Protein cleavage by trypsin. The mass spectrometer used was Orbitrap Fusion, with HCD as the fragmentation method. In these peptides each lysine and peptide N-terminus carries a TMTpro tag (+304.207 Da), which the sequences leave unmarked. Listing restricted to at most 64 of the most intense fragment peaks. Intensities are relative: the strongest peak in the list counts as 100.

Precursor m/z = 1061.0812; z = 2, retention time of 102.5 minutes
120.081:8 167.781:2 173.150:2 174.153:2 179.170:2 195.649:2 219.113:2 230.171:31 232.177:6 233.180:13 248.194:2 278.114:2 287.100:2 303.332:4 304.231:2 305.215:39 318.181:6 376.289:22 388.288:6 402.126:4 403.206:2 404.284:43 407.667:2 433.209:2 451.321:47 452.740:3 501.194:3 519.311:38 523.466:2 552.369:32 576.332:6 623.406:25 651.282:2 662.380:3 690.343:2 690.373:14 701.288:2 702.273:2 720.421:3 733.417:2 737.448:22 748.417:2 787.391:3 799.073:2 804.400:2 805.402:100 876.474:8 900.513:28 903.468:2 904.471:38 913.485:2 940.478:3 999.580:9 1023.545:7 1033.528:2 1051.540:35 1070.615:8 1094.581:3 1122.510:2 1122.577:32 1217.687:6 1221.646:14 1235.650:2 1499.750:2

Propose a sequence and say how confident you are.
VDGNDVFAVYNATK
Conf.: 99%

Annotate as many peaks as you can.
805.402 -> b5, 451.321 -> y1, 404.284 -> b1, 305.215 -> tag ion, 519.311 -> b2, 904.471 -> b6, 1051.540 -> b7, 1122.577 -> b8, 552.369 -> y2, 900.513 -> y5, 623.406 -> y3, 376.289 -> a1, 737.448 -> y4, 690.373 -> b4, 1221.646 -> b9, 999.580 -> y6, 876.474 -> a6, 1070.615 -> y7, 120.081 -> imm F, 1023.545 -> a7, 576.332 -> b3, 1217.687 -> y8, 318.181 -> internal VFA, 402.126 -> internal DGND, 720.421 -> y4-17, 1094.581 -> a8, 787.391 -> b5-18, 662.380 -> a4, 287.100 -> internal DGN, 1033.528 -> b7-18, 219.113 -> internal FA, 433.209 -> internal DVFA, 278.114 -> internal YN